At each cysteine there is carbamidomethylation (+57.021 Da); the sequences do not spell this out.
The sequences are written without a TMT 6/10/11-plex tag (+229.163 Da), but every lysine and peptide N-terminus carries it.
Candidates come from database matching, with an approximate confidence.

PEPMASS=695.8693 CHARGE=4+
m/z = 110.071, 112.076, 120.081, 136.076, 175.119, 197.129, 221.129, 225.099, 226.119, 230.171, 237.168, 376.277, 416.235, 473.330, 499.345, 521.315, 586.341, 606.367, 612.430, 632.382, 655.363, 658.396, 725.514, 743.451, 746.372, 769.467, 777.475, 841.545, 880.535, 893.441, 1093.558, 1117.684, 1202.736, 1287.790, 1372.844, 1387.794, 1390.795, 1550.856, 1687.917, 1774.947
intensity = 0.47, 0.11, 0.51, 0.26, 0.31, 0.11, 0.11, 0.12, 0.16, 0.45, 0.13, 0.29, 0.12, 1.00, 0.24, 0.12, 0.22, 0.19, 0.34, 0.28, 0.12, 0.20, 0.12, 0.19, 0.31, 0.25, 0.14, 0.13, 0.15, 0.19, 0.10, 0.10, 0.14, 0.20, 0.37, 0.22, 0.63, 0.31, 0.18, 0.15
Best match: GELGCFLSHYNIWKEVVDR
Confidence: 99%
Modifications: only the fixed ones
Precursor mass error: -1.5 ppm
Explained intensity: 39%
Bond coverage: 9 of 18
Organism: Homo sapiens
Residues the ladder does not order: G1-E2, L3-G4, N11-D18
Annotated peaks:
175.119 → y1
1387.794 → y9
1550.856 → y10
1687.917 → y11
1774.947 → y12
416.235 → b2
586.341 → b4
746.372 → b5
893.441 → b6
1093.558 → b8
110.071 → Imm-H
120.081 → Imm-F
136.076 → Imm-Y
230.171 → whole tag

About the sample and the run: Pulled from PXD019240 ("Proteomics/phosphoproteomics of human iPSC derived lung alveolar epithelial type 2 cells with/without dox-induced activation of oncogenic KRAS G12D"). The sample derives from Homo sapiens. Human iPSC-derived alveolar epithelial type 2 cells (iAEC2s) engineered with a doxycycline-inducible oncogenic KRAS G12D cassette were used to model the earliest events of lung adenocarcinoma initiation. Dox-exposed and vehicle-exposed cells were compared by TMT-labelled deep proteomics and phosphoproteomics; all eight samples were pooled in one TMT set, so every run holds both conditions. Conditions of this sample: strain: iPSC line with NKX2-1 GFP and SFTPC tdTomato reporters; material: iPSC-derived alveolar epithelial type 2 cells; genotype: doxycycline-inducible KRAS G12D in AAVS1; extract: whole proteome; tmt mix: doxycycline vs vehicle. Digested with trypsin. Acquired on Q Exactive HF-X. Fragment m/z values are singly charged equivalents where a charge could be assigned, and as recorded otherwise.